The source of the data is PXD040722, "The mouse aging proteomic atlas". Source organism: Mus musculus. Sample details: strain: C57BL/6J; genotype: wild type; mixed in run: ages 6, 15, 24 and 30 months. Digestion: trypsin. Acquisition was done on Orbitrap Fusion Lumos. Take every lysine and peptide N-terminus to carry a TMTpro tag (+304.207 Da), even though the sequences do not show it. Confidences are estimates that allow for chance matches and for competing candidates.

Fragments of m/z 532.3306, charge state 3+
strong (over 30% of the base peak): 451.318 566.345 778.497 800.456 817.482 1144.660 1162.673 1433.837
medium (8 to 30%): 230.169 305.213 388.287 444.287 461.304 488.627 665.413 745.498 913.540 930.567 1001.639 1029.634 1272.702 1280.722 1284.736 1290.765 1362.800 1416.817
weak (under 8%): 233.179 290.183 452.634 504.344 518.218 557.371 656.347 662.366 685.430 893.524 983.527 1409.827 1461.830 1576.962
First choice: RLGADIVDK (confidence 0.65); else RLGAIDVDK (confidence 0.10)
Measured neutral mass: 1593.970 Da
Explained peaks for the leading candidate: intact tag 305.21, y1 451.32, b2-NH3 557.37, y2 566.35, y3 665.41, b4-NH3 685.43, y4 778.50, b5-NH3 800.46, b5 817.48, y5 893.52, b6-NH3 913.54, b6 930.57, a7 1001.64, b7 1029.63, b8 1144.66